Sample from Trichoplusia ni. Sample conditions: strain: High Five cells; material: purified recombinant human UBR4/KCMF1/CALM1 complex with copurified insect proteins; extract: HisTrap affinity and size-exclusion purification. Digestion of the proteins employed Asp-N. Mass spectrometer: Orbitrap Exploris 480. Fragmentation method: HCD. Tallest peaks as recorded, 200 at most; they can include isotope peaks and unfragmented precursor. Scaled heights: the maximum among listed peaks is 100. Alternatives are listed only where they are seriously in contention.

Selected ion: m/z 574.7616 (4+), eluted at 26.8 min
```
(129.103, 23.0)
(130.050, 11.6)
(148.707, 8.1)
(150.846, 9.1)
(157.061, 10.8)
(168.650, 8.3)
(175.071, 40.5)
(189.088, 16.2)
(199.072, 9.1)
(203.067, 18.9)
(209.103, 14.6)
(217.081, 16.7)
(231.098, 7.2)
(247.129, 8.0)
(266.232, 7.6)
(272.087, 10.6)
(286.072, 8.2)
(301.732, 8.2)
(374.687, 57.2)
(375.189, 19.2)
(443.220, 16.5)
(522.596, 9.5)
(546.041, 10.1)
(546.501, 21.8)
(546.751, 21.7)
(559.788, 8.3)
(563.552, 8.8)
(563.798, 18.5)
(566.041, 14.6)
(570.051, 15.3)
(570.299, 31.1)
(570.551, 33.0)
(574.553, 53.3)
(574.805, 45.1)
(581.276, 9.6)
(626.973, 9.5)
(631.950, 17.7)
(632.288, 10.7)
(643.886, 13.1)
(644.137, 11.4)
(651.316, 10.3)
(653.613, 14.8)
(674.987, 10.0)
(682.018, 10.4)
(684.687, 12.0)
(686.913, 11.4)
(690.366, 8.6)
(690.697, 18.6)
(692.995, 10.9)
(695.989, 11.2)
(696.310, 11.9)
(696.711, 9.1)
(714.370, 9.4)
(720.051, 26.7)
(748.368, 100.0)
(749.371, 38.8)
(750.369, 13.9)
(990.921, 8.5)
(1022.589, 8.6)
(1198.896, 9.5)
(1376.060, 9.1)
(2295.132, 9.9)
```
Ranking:
* DSSEEANSTKESSPVPAHHRM [0.90]
Mods: none
Chemical formula: C92H146N30O37S
Error: -0.6 ppm
Intensity explained: 31%
Source protein: CLIP-associating protein isoform X1 (LOC113500354, A0A7E5W8E6)
Residues: 1142-1162
Ion assignments:
  748.368 y6
  374.687 y6^2
  175.071 a2
  749.371 y6 13C
  375.189 y6^2 13C
  203.067 b2
  443.220 y3
  750.369 y6 13C2
  272.087 b3-H2O
  651.316 y5